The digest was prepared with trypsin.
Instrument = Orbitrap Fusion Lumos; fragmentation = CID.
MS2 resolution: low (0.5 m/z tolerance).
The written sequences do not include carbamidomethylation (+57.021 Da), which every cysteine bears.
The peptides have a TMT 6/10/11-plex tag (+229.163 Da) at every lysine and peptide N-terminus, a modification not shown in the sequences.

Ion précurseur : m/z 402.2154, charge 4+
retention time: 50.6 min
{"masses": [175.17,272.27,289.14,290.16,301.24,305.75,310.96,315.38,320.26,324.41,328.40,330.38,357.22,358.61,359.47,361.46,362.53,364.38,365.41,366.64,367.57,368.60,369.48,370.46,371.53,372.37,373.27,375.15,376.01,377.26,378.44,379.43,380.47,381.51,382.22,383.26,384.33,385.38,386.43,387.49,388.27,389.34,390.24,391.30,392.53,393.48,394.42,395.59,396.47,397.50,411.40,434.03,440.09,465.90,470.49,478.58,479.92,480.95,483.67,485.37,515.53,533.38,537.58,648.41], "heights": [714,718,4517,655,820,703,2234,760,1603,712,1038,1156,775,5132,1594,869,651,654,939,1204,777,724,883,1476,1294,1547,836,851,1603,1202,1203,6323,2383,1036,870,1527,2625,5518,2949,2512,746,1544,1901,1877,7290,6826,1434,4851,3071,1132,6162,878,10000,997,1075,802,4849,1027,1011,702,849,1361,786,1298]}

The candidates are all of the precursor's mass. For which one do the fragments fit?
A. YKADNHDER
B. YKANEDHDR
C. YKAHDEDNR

(C)
Matches (b and y ions) = 5 for A, 5 for B and 13 for C.

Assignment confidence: very high
Peak assignments: 175.17 y1 | 289.14 y2 | 533.38 y4 | 376.01 b2++ | 411.40 b3++ | 479.92 b4++ | 537.58 b5++ | 358.61 b5+++ | 440.09 b7+++